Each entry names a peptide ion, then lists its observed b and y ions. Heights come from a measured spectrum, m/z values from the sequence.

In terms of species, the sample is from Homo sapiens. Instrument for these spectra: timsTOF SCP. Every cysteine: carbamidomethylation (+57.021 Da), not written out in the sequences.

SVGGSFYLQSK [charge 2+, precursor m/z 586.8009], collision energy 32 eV
-----
234.145	47 [y2+];
244.129	53 [b3+];
362.203	45 [y3+];
388.183	33 [b5+];
475.287	65 [y4+];
638.351	48 [y5+];
785.419	35 [y6+];
872.451	26 [y7+];
929.473	25 [y8+];
986.494	100 [y9+]
-----

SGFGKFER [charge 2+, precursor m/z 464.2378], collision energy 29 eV
-----
292.129	15 [b3+];
304.162	19 [y2+];
349.151	10 [b4+];
451.230	52 [y3+];
477.246	11 [b5+];
579.325	29 [y4+];
624.314	12 [b6+];
636.346	100 [y5+];
783.415	20 [y6+];
840.436	11 [y7+]
-----

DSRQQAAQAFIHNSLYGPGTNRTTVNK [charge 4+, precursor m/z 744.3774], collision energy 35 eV
-----
443.212	100 [b8++];
478.731	68 [b9++];
544.296	69 [y10++];
552.265	12 [b10++];
615.284	58 [b5+];
677.337	60 [b12++];
686.322	68 [b6+];
734.358	70 [b13++];
754.397	46 [y14++];
757.359	28 [b7+];
811.418	65 [y15++];
834.416	5 [b15++];
879.948	58 [y16++];
885.417	21 [b8+];
944.458	50 [b17++];
956.454	21 [b9+];
1087.585	22 [y10+];
1144.607	22 [y11+];
1216.607	25 [b11+]
-----

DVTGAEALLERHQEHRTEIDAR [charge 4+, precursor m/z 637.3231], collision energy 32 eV
-----
215.103	43 [b2+];
246.156	100 [y2+];
316.150	50 [b3+];
361.183	14 [y3+];
373.172	19 [b4+];
444.209	49 [b5+];
474.267	29 [y4+];
499.262	70 [y8++];
573.251	25 [b6+];
603.310	39 [y5+];
696.342	58 [y11++];
704.357	20 [y6+];
774.393	43 [y12++];
775.384	67 [b14++];
987.517	34 [y16++]
-----

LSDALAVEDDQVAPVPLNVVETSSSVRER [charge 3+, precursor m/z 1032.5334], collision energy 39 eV
-----
316.150	47 [b3+];
387.187	74 [b4+];
500.271	78 [b5+];
571.309	71 [b6+];
670.377	75 [b7+];
681.852	100 [y12++];
799.420	41 [b8+];
884.981	74 [y16++];
914.447	66 [b9+];
920.500	78 [y17++];
921.475	100 [y8+];
970.034	86 [y18++];
1149.090	60 [y21++];
1149.586	86 [y10+];
1213.612	61 [y22++];
1256.600	31 [b12+];
1327.638	64 [b13+];
1355.206	28 [y25++]
-----

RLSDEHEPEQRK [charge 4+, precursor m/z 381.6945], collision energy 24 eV
-----
270.192	54 [b2+];
303.214	47 [y2+];
329.188	86 [y5++];
369.680	8 [b6++];
431.272	38 [y3+];
434.201	69 [b7++];
462.238	61 [y7++];
472.251	77 [b4+];
482.728	100 [b8++];
601.294	89 [b5+];
627.789	6 [y10++];
657.368	51 [y5+];
786.410	42 [y6+]
-----

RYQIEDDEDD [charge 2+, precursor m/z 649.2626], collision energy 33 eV
-----
249.072	41 [y2+];
320.172	26 [b2+];
448.230	80 [b3+];
493.141	37 [y4+];
561.314	100 [b4+];
608.168	30 [y5+];
690.357	84 [b5+];
737.211	48 [y6+];
805.384	46 [b6+];
920.411	46 [b7+];
1049.453	68 [b8+];
1164.480	10 [b9+]
-----

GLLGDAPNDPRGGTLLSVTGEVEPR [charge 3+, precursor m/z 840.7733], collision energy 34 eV
-----
272.172	51 [y2+];
341.218	25 [b4+];
401.214	44 [y3+];
456.245	46 [b5+];
500.283	64 [y4+];
527.282	91 [b6+];
624.335	43 [b7+];
629.325	45 [y5+];
686.347	58 [y6+];
717.870	53 [b15++];
738.378	82 [b8+];
774.412	100 [b16++];
787.394	45 [y7+];
817.928	59 [b17++];
834.457	63 [y16++];
853.405	27 [b9+];
867.463	71 [b18++];
886.463	38 [y8+];
891.971	64 [y17++];
917.987	43 [b19++];
950.458	48 [b10+];
973.495	44 [y9+];
997.519	96 [y19++];
1033.037	62 [y20++];
1086.579	43 [y10+];
1090.551	48 [y21++];
1119.062	64 [y22++]
-----

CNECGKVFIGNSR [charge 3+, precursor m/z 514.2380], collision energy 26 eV
-----
273.653	83 [y5++];
347.188	100 [y6++];
375.139	61 [b6++];
396.722	62 [y7++];
546.299	24 [y5+];
693.368	28 [y6+];
749.271	87 [b6+];
792.436	20 [y7+];
848.339	34 [b7+]
-----